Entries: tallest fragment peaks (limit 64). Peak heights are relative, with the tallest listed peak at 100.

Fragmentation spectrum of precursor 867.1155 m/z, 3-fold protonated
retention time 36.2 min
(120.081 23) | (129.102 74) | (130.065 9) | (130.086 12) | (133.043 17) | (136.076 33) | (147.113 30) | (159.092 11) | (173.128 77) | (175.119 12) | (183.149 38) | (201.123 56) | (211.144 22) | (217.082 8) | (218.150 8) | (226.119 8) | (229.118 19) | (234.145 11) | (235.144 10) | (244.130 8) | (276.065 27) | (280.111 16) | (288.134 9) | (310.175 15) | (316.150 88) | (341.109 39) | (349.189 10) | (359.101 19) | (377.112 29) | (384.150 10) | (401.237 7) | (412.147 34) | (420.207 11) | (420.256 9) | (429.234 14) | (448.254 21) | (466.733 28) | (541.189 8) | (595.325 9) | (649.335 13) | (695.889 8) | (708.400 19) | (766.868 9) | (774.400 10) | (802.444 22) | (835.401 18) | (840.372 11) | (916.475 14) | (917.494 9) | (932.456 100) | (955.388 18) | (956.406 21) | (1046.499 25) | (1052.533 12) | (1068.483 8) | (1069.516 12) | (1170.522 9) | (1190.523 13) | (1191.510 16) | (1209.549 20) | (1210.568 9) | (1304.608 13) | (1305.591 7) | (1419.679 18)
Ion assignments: imm F = 120.081, imm Y = 136.076, y1 = 175.119, b3 = 349.189, a4 = 420.256, b4 = 448.254, y8^2 = 466.733, b5 = 595.325, y5 = 649.335, b12^2 = 695.889, b6 = 708.400, y13^2 = 774.400, y7 = 835.401, y8 = 932.456, y9 = 1046.499, b9 = 1052.533, y10 = 1209.549, y12 = 1419.679
Ranked matches:
  KGYVFIQTDKPIYNPGENVNFR, probability 0.99
Modifications: none; Chemical formula: C120H179N31O34; Calculated monoisotopic mass: 2598.3231 Da; Precursor mass error: +0.6 ppm; Explained intensity: 29%; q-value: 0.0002; Order not fixed by the main ion series: K1-Y3, Q7-D9, P11-I12, G16-E17, N18-F21

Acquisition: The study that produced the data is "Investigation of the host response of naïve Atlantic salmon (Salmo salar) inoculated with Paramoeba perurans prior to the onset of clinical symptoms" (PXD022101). The sample originates from Salmo salar. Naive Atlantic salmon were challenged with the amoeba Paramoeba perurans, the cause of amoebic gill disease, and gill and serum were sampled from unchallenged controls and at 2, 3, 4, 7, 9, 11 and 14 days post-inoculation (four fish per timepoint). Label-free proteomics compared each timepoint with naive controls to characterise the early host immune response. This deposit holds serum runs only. Proteolysis was carried out with trypsin. MS instrument: Q Exactive | fragmentation: HCD.